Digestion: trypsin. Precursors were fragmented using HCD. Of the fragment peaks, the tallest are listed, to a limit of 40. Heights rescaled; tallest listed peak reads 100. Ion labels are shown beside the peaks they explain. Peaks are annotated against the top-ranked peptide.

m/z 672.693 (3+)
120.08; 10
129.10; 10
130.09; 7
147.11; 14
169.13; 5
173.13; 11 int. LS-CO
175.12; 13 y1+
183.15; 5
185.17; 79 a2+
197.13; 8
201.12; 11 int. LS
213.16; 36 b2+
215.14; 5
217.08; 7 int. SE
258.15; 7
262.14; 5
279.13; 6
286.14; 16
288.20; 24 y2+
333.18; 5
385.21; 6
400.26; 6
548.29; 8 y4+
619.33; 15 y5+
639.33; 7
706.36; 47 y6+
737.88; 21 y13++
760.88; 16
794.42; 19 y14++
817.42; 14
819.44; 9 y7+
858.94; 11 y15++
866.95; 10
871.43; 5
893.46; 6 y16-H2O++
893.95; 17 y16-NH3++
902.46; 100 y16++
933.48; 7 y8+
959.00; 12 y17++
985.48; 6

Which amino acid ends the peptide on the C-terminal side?
R = arginine.

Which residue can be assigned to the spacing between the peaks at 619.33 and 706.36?
Gap 87.03: serine (S), residue mass 87.03.

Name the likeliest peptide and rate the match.
VLSELGREAQNLSAMEIR
Estimated confidence: very high, 99%